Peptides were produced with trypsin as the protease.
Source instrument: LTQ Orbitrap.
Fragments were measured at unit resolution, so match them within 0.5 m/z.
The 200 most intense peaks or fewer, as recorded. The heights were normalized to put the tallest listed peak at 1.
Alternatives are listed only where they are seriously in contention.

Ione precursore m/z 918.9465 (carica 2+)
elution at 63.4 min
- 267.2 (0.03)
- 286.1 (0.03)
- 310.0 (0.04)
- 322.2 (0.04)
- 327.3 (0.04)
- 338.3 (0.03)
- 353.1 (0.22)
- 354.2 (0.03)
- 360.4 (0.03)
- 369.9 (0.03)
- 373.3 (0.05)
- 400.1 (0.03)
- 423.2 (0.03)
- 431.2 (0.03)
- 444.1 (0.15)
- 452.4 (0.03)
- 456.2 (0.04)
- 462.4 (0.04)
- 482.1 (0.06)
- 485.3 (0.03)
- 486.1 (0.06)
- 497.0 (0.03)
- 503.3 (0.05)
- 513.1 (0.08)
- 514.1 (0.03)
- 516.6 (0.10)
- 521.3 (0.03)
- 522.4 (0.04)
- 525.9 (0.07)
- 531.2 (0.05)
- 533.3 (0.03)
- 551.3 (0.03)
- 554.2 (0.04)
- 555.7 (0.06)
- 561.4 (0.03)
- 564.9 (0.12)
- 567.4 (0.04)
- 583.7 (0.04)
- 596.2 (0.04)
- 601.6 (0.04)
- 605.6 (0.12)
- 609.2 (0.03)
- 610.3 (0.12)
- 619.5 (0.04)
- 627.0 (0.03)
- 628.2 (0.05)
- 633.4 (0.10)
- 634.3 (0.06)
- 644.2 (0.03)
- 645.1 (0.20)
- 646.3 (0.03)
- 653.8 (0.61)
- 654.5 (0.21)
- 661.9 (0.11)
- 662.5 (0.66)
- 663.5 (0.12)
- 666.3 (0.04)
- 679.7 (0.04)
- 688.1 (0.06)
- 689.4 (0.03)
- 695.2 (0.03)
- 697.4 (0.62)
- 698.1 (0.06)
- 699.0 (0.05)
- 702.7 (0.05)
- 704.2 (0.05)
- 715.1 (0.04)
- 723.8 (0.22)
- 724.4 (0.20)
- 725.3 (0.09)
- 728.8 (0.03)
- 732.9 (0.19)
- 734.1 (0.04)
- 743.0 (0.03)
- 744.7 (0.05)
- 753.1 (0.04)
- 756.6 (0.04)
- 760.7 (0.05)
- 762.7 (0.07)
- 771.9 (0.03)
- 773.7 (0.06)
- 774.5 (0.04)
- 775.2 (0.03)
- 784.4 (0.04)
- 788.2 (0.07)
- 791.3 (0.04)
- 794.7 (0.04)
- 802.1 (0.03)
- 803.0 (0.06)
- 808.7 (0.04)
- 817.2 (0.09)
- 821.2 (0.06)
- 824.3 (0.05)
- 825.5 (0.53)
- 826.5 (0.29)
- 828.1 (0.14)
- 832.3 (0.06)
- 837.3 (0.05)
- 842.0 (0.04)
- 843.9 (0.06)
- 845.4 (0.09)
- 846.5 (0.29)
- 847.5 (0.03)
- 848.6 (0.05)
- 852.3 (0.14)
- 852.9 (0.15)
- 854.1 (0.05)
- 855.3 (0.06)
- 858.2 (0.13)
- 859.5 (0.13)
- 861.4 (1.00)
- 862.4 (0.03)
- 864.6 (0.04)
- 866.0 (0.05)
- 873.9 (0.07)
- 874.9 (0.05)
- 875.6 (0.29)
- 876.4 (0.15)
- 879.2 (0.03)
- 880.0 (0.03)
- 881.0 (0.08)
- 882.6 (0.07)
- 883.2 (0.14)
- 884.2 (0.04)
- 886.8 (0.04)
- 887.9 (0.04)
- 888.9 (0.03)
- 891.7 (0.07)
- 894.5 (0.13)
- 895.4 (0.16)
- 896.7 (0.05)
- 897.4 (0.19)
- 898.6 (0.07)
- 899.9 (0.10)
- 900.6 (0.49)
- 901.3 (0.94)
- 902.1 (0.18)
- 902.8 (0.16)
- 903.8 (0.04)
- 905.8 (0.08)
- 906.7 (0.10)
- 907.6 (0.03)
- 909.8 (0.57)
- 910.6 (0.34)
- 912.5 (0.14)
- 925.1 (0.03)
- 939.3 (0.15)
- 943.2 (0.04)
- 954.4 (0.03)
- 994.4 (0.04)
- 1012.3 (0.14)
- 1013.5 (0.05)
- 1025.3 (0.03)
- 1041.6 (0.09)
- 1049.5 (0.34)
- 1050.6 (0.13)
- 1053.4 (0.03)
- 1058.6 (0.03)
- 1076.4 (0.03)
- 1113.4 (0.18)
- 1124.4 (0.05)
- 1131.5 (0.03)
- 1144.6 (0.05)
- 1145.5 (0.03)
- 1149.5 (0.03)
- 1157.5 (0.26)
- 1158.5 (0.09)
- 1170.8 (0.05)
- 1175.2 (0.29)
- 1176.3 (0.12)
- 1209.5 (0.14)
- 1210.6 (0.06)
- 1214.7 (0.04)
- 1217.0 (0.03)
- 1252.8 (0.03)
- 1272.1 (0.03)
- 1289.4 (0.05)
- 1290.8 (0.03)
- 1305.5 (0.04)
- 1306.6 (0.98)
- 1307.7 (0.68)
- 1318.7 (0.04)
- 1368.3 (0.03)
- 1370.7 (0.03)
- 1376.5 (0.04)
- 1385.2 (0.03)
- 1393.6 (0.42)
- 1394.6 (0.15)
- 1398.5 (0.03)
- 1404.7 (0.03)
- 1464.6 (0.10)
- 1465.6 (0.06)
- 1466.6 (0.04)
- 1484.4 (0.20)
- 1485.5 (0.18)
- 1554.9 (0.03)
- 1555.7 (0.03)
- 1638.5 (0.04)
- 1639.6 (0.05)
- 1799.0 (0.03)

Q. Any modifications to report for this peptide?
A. Yes, list carbamidomethylation on C7 and a heavy SILAC label on R16.

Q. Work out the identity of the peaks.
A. 353.1 is y3+, 662.5 is y6+, 825.5 is y7+, 912.5 is y8+, 1049.5 is y9+, 1209.5 is y10+, 1306.6 is y11+, 653.8 is y11++, 1393.6 is y12+, 697.4 is y12++, 1464.6 is y13+, 732.9 is y13++, 861.4 is y15++, 444.1 is b4+, 531.2 is b5+, 628.2 is b6+, 788.2 is b7+, 1012.3 is b9+, 1175.2 is b10+, 1484.4 is b13+, 1555.7 is b14+, 894.5 is y8-H2O+, 895.4 is y8-NH3+, 513.1 is b5-H2O+, 610.3 is b6-H2O+, 1157.5 is b10-H2O+, 503.3 is a5+, 909.8 is precursor-H2O++, 354.2 is y3+ isotope, 514.1 is b5-H2O+ isotope, 663.5 is y6+ isotope, 826.5 is y7+ isotope, 1013.5 is b9+ isotope, 1050.6 is y9+ isotope, 1158.5 is b10-H2O+ isotope, 1176.3 is b10+ isotope, 1210.6 is y10+ isotope, 1307.7 is y11+ isotope, 1394.6 is y12+ isotope, 1465.6 is y13+ isotope, 1485.5 is b13+ isotope

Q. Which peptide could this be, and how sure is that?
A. DAWASPC[Carbamidomethyl]HSYPLVATR[Label:13C(6)] (0.99)

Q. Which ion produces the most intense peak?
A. At m/z 861.4 the ion is y15++, which denotes the last 15 residues (AWASPCHSYPLVATR), charge 2+.

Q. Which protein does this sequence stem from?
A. Beta-2-syntrophin (Sntb2, Q61235), residues 348 to 363.

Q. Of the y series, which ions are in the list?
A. y3, y6, y7, y8, y9, y10, y11, y12, y13 and y15.

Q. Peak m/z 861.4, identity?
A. The peak at m/z 861.4 belongs to y15++, i.e. the last 15 residues (AWASPCHSYPLVATR), charge 2+.